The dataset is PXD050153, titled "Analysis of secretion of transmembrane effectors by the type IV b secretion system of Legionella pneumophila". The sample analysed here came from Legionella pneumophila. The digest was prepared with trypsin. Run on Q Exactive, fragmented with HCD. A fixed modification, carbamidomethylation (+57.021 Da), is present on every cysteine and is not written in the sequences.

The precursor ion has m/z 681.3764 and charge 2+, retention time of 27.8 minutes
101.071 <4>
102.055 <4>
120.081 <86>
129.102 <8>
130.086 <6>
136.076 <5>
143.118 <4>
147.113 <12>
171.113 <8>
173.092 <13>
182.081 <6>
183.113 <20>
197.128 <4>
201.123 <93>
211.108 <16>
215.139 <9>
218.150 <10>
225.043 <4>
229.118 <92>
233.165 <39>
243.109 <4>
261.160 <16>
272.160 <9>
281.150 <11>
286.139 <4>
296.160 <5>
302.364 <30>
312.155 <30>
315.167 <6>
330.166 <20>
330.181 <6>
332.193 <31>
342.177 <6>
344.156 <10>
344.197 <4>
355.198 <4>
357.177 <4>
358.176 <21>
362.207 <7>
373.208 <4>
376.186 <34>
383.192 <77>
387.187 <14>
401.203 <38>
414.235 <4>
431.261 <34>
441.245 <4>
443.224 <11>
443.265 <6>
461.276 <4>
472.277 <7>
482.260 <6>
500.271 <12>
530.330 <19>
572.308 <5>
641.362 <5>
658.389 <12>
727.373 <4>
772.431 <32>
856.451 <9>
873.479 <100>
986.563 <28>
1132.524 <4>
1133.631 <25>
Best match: EVFITNQVVNAK [confident]
Modifications: none
Molecular formula: C61H100N16O19
Error: +2.3 ppm
Matched intensity: 70%
Precursor neutral mass: 1360.738 Da
Interpreted peaks:
101.071 <4> <imm Q>
102.055 <4> <a_1>
120.081 <86> <imm F>
129.102 <8> <y_1-18>
130.086 <6> <y_1-17>
136.076 <5> <n/a>
143.118 <4> <n/a>
147.113 <12> <y_1>
171.113 <8> <n/a>
173.092 <13> <n/a>
182.081 <6> <n/a>
183.113 <20> <n/a>
197.128 <4> <IT-18 internal>
201.123 <93> <a_2>
211.108 <16> <b_2-18>
215.139 <9> <IT internal>
218.150 <10> <y_2>
225.043 <4> <n/a>
229.118 <92> <b_2>
233.165 <39> <FI-28 internal>
243.109 <4> <NQ internal>
261.160 <16> <FI internal>
272.160 <9> <n/a>
281.150 <11> <n/a>
286.139 <4> <n/a>
296.160 <5> <n/a>
302.364 <30> <n/a>
312.155 <30> <n/a>
315.167 <6> <y_3-17>
330.166 <20> <n/a>
330.181 <6> <n/a>
332.193 <31> <y_3>
342.177 <6> <NQV internal>
344.156 <10> <TNQ internal>
344.197 <4> <FIT-18 internal>
355.198 <4> <n/a>
357.177 <4> <n/a>
358.176 <21> <b_3-18>
362.207 <7> <FIT internal>
373.208 <4> <n/a>
376.186 <34> <b_3>
383.192 <77> <n/a>
387.187 <14> <n/a>
401.203 <38> <n/a>
414.235 <4> <y_4-17>
431.261 <34> <y_4>
441.245 <4> <NQVV internal>
443.224 <11> <TNQV internal>
443.265 <6> <n/a>
461.276 <4> <VFIT internal>
472.277 <7> <n/a>
482.260 <6> <n/a>
500.271 <12> <n/a>
530.330 <19> <y_5>
572.308 <5> <b_5-18>
641.362 <5> <y_6-17>
658.389 <12> <y_6>
727.373 <4> <n/a>
772.431 <32> <y_7>
856.451 <9> <y_8-17>
873.479 <100> <y_8>
986.563 <28> <y_9>
1132.524 <4> <n/a>
1133.631 <25> <y_10>